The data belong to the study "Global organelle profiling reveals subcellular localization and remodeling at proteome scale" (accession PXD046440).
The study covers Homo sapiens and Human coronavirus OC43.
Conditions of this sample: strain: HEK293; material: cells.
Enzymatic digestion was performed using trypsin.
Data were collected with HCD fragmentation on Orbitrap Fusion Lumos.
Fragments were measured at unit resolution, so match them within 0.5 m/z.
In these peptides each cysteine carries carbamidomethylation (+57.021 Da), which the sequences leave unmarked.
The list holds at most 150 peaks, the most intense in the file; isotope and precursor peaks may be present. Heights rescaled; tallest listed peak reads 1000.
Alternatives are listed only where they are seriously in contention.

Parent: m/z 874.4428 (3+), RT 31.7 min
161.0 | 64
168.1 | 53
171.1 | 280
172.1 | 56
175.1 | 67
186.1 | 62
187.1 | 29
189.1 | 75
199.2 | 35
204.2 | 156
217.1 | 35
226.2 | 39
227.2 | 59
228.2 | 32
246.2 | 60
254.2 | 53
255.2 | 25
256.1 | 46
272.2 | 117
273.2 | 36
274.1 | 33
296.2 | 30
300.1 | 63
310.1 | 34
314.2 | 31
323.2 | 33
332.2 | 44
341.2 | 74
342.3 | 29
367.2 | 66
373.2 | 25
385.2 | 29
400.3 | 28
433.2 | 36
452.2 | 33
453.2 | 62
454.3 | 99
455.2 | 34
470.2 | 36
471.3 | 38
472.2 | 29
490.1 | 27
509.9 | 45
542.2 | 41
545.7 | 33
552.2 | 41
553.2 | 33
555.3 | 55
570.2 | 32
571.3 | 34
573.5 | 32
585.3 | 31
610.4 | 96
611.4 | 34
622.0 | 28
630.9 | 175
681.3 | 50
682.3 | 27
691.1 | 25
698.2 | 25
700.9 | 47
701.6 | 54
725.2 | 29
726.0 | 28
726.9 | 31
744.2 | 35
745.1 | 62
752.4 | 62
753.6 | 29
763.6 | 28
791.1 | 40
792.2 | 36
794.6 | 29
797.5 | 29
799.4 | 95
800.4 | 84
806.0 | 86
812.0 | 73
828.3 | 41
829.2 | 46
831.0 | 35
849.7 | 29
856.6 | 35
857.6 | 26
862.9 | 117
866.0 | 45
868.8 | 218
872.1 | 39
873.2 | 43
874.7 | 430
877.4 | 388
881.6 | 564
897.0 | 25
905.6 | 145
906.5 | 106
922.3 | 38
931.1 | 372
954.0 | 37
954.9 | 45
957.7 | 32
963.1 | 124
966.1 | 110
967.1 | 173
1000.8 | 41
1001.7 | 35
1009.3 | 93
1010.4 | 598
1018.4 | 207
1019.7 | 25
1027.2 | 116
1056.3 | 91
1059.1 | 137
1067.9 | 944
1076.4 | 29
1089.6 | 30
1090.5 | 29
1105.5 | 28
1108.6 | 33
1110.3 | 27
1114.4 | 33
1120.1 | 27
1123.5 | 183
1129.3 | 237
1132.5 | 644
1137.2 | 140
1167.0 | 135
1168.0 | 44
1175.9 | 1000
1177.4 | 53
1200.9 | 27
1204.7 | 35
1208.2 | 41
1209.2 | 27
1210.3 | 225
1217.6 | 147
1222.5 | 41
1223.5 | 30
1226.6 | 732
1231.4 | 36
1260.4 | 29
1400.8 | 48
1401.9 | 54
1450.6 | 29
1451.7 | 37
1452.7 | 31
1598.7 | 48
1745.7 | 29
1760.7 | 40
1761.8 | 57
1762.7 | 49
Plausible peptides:
1. AGGGGGGGVQNGPPASPTLAHEAAPLPAGR (0.99)
Elemental formula: C111H177N37O37 | Mass error: -1.5 ppm | Cleavages seen: 15 of 29 | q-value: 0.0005 | From protein: MAP/microtubule affinity-regulating kinase 4 (MARK4, Q96L34) | Residues: 579-608 | Protein's organism: Homo sapiens | Order not fixed by the main ion series: A1-G3, P13-S16, P17-L19, P25-L26, P27-G29
Labelled peaks: b3-H2O = 168.1 | y1 = 175.1 | b3 = 186.1 | a5 = 272.2 | b5 = 300.1 | y4 = 400.3 | b8 = 471.3 | b9 = 570.2 | y6 = 610.4 | b10 = 698.2 | y8 = 752.4 | y8 M+1 = 753.6 | y18 2+ = 877.4 | y9 = 881.6 | y19 2+ = 905.6 | y10 = 1018.4 | y11 = 1089.6 | y14 = 1400.8